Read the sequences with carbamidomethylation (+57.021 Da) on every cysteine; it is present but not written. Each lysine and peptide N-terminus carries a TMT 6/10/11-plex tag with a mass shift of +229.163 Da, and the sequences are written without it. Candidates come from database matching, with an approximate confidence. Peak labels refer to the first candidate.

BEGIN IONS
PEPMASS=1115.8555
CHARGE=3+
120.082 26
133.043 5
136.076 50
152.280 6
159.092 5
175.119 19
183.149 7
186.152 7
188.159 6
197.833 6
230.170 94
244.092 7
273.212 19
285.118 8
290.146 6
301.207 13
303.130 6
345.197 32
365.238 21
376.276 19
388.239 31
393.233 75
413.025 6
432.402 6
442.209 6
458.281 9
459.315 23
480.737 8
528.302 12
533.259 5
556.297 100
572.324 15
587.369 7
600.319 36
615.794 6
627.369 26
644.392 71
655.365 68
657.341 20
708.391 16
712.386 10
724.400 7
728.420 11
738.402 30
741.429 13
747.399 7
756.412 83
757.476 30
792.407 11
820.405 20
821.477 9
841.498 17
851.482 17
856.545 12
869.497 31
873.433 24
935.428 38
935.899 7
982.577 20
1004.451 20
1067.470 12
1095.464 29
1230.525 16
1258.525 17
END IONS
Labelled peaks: 230.170 = whole tag, 644.392 = y4-CH4SO+, 136.076 = Imm-Y, 935.428 = b7+, 600.319 = b4+, 388.239 = b2+, 757.476 = y5-CH4SO+, 1095.464 = b8+, 120.082 = Imm-F, 459.315 = y2-CH4SO+, 657.341 = b5+, 820.405 = b6+, 376.276 = y1+, 273.212 = a1+, 1258.525 = b9+, 1230.525 = a9+, 708.391 = y4+, 572.324 = a4+, 301.207 = b1+, 856.545 = y6-CH4SO+, 1067.470 = a8+, 792.407 = a6+, 821.477 = y5+, 285.118 = SNT-H2O internal, 587.369 = y3-CH4SO+, 244.092 = GGE internal, 303.130 = SNT internal, 133.043 = Imm-C(cam)
ID: ASPDGYDCYFDNVGGEFSNTVIGQM[Oxidation]K (fairly high, 90%)
Modifications: oxidation on M25; Molecular formula: C140[13C]8H219N33[15N]2O49S2; Theoretical neutral mass: 3344.5371 Da; Share of listed intensity explained: 47%; Protein: Prostaglandin reductase 1 (PTGR1, Q14914); Species: Homo sapiens; Neutral mass: 3344.545 Da; Residues whose order the peaks leave open: P3-D4, F10-V21, G23-M25

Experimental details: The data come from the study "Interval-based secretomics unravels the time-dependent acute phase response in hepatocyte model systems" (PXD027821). Species: Homo sapiens. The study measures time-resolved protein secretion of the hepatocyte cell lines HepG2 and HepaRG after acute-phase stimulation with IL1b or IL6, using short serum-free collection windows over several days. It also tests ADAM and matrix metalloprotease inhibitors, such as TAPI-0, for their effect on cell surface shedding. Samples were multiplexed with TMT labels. Recorded for this sample: material: secretome (cell culture supernatant). The digest was prepared with trypsin. The mass spectrometer was Q Exactive.